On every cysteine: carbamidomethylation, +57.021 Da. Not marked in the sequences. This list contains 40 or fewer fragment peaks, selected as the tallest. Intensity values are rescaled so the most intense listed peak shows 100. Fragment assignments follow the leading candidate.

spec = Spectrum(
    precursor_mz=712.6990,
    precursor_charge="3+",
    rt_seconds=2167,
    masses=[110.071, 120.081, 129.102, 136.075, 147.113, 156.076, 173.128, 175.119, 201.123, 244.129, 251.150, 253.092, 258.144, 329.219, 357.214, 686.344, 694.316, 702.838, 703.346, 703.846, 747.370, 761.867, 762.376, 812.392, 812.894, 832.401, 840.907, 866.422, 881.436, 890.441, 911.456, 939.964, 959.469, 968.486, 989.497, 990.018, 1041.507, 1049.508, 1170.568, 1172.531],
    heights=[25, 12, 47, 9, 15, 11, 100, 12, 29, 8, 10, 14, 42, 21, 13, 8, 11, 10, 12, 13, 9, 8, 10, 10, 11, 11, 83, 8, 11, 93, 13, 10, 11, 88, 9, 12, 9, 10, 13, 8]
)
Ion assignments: H immonium 110.071; F immonium 120.081; y1-H2O 129.102; y1 147.113; a2 173.128; b2 201.123; b3 258.144; a4 329.219; b4 357.214; y6 686.344; y13^2 761.867; y14^2 812.392; y14^2+i 812.894; y15-NH3^2 832.401; y15^2 840.907; y16-H2O^2 881.436; y16^2 890.441; y18^2 968.486
Plausible peptides:
1. SIGVVGTAEQNRTHSASFFK: fairly confident
Calculated mass: 2135.0760 Da
Error: -0.4 ppm
Backbone bonds with an ion: 8 of 19
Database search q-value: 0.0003
Neutral mass: 2135.075 Da
Termini: one end was not made by the enzyme
Stretches of unproven order: S1-I2, A8-H14, S15-F19

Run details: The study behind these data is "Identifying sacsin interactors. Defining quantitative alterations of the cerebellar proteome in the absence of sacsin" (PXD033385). Species in the dataset: Homo sapiens and Mus musculus. The sample: strain: C57BL/6; material: cerebellum; genotype: Sacs knockout; extract: whole tissue lysate (8 M urea); method: Orbitrap Exploris 480. Proteins were proteolysed with trypsin. Peptide fragmentation: HCD.